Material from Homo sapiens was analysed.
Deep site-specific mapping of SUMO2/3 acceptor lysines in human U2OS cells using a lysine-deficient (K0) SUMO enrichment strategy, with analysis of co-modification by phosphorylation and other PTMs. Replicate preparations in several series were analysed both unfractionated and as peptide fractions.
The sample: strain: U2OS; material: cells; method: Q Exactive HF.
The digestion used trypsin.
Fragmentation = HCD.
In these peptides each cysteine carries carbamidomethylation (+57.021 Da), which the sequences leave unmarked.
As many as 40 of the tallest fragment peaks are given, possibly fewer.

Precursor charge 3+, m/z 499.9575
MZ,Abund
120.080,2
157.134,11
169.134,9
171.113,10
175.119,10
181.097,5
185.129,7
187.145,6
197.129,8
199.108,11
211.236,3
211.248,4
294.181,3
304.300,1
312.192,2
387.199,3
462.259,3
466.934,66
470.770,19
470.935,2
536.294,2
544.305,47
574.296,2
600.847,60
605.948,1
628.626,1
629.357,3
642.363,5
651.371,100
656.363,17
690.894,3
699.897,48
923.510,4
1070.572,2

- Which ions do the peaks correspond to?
  imm F (120.080), a2 (169.134), int. PT-CO (171.113), y1 (175.119), int. PT-H2O (181.097), b2 (197.129), int. PT (199.108), int. PTI-H2O (294.181), int. PTI (312.192), y8-NH3 2+ (462.259), y12 3+ (466.934), y8 2+ (470.770), y9 2+ (544.305), y5 (574.296), y10 2+ (600.847), y11-H2O 2+ (642.363), y11 2+ (651.371), y12-H2O 2+ (690.894), y12 2+ (699.897), y8-NH3 (923.510), y9-NH3 (1070.572)

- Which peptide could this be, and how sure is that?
  VPTIFPLRGVNER, probability 99%